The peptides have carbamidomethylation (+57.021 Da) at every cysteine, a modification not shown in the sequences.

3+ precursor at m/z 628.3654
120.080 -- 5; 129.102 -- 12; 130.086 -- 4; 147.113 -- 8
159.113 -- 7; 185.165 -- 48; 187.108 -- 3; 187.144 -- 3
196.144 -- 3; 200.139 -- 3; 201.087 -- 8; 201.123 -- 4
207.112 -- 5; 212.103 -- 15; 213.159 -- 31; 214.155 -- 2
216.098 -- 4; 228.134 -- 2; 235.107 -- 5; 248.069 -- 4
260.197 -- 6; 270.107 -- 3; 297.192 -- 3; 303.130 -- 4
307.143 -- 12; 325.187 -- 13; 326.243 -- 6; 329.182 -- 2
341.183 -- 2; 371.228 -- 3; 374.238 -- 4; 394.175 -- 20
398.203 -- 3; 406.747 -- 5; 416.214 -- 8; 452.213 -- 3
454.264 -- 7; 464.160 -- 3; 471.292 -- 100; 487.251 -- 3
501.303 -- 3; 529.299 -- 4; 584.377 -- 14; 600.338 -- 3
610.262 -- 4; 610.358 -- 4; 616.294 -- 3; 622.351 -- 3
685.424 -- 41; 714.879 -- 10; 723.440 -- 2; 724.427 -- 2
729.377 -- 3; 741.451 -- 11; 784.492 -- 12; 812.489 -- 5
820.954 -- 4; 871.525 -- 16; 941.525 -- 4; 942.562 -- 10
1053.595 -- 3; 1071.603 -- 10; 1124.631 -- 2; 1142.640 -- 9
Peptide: VILSTNIAEASVTIPNIK - 0.99
Modified residues: none
Backbone bonds with an ion: 13 of 17
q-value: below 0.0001
Taxon: Trichoplusia ni
Residues the ladder does not order: V1-I2, S4-I7
Marked peaks:
120.080 -- 5 [?]; 129.102 -- 12 [y1-H2O]; 130.086 -- 4 [y1-NH3]; 147.113 -- 8 [y1]
159.113 -- 7 [internal-SV-CO]; 185.165 -- 48 [a2]; 187.108 -- 3 [internal-SV]; 187.144 -- 3 [?]
196.144 -- 3 [?]; 200.139 -- 3 [internal-NI-CO]; 201.087 -- 8 [internal-AE]; 201.123 -- 4 [internal-LS]
207.112 -- 5 [?]; 212.103 -- 15 [internal-PN]; 213.159 -- 31 [b2]; 214.155 -- 2 [?]
216.098 -- 4 [internal-TN]; 228.134 -- 2 [internal-NI]; 235.107 -- 5 [?]; 248.069 -- 4 [?]
260.197 -- 6 [y2]; 270.107 -- 3 [?]; 297.192 -- 3 [?]; 303.130 -- 4 [internal-STN]
307.143 -- 12 [?]; 325.187 -- 13 [internal-IPN]; 326.243 -- 6 [b3]; 329.182 -- 2 [internal-TNI]
341.183 -- 2 [?]; 371.228 -- 3 [?]; 374.238 -- 4 [y3]; 394.175 -- 20 [?]
398.203 -- 3 [?]; 406.747 -- 5 [?]; 416.214 -- 8 [internal-LSTN]; 452.213 -- 3 [?]
454.264 -- 7 [y4-NH3]; 464.160 -- 3 [?]; 471.292 -- 100 [y4]; 487.251 -- 3 [?]
501.303 -- 3 [?]; 529.299 -- 4 [?]; 584.377 -- 14 [y5]; 600.338 -- 3 [?]
610.262 -- 4 [?]; 610.358 -- 4 [b6-H2O]; 616.294 -- 3 [?]; 622.351 -- 3 [?]
685.424 -- 41 [y6]; 714.879 -- 10 [?]; 723.440 -- 2 [b7-H2O]; 724.427 -- 2 [b7-NH3]
729.377 -- 3 [?]; 741.451 -- 11 [b7]; 784.492 -- 12 [y7]; 812.489 -- 5 [b8]
820.954 -- 4 [?]; 871.525 -- 16 [y8]; 941.525 -- 4 [b9]; 942.562 -- 10 [y9]
1053.595 -- 3 [y10-H2O]; 1071.603 -- 10 [y10]; 1124.631 -- 2 [y11-H2O]; 1142.640 -- 9 [y11]

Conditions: The biological source of the sample is Trichoplusia ni. Experimental condition: strain: High Five cells; material: purified recombinant human UBR4/KCMF1/CALM1 complex with copurified insect proteins; extract: HisTrap affinity and size-exclusion purification. The enzyme used for digestion was trypsin. Fragmentation was carried out by HCD, with Orbitrap Exploris 480 as the instrument.